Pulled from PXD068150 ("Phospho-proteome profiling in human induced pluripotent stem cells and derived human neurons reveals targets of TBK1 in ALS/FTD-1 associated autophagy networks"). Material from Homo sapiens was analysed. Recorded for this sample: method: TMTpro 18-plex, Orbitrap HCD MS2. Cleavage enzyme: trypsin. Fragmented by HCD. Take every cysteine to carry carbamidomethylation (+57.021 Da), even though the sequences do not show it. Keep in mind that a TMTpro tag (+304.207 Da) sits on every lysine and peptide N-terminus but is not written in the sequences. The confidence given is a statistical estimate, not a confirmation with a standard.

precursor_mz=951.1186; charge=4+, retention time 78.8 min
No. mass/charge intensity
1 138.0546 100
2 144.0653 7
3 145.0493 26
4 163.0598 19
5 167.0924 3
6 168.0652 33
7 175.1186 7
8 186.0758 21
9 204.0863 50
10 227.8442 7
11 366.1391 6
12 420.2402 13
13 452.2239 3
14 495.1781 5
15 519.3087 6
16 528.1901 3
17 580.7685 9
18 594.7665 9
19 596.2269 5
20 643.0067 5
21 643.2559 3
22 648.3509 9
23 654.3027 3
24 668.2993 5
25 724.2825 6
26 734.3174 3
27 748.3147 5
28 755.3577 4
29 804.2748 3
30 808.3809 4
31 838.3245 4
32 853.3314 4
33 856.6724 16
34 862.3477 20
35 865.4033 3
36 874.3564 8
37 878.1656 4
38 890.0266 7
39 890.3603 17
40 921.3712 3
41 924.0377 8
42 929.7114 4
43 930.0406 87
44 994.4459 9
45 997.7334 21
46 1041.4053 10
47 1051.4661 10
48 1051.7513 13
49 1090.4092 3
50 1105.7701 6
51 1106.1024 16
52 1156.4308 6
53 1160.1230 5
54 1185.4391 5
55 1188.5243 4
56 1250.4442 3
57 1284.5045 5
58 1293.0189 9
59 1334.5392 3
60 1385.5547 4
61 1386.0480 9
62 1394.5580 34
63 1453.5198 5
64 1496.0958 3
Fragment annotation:
ox HexNAc fragment 138.0546
Y1+++ 930.0406
ox HexNAc 204.0863
Y1++ 1394.5580
ox HexNAc-2H2O 168.0652
ox HexNAc-H2O 186.0758
Y2+++ 997.7334
Y0+++ 862.3477
Y4+++ 13C 1106.1024
Y3+++ 1051.7513
b1 420.2402
b7 1051.4661
b6 994.4459
b8++ 594.7665
b3 648.3509
Y0++ 1293.0189
b12++ 874.3564
y1 175.1186
ox HexNAc fragment 144.0653
y5 724.2825
ox HexHexNAc 366.1391
b2 519.3087
Y4+++ 1105.7701
b9++ 668.2993
y4 596.2269
y3 495.1781
b10++ 748.3147
y6 838.3245
b8 1188.5243
b4 808.3809
ox Hex2HexNAc 528.1901
y9 1250.4442
b5 865.4033
Y2++ 1496.0958
y8 1090.4092
Top hit: DVECGEGHFCHDN[Glycan:HexNAc2Hex5]QTCCR
Posterior probability: 0.90
Elemental formula: C141[13C]7H230N34[15N]2O72S4
Calculated monoisotopic mass: 3800.4501 Da
Intensity explained: 73%
Cleavages seen: 15 of 17
Protein: Progranulin (GRN, P28799)
Location: 518-535
Species: Homo sapiens